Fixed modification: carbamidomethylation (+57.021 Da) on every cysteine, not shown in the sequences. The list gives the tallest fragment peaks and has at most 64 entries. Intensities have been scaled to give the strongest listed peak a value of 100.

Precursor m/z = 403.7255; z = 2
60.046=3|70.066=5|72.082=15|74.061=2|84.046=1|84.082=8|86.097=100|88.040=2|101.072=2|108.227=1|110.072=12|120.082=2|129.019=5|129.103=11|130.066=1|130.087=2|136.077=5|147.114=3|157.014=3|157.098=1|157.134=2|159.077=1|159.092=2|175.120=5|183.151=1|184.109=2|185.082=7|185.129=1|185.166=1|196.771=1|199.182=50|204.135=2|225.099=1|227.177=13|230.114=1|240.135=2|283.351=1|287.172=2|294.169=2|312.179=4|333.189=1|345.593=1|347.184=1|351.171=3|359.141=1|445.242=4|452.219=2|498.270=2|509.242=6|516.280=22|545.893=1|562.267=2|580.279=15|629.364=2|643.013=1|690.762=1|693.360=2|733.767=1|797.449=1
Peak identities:
mz,ion
147.114,y1 +K
204.135,y2 +G
351.171,y3 +M[Oxidation]
452.219,y4 +T
509.242,y5 +G
580.279,y6 +A
693.360,y7 +L
347.184,y7^2+
227.177,b2 +LL
129.103,y1-H2O
130.087,y1-NH3
287.172,y3-CH4SO
445.242,y5-CH4SO
516.280,y6-CH4SO
562.267,y6-H2O
629.364,y7-CH4SO
199.182,a2
157.134,int LA-CO
159.077,int GT
185.129,int LA
230.114,int AGT
74.061,imm T
84.082,imm K-NH3
86.097,imm L/I
Peptide candidates:
- LLAGTM[Oxidation]GK 99%
Share of listed intensity explained: 73%
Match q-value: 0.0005
Protein match: Regucalcin (rgn, A0A8P4GAU6)

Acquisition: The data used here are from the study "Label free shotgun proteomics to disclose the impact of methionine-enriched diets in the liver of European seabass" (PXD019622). Biological source: Dicentrarchus labrax. The sample: material: liver; time: 85 days of feeding. Digestion of the proteins employed trypsin. Instrument used: Q Exactive.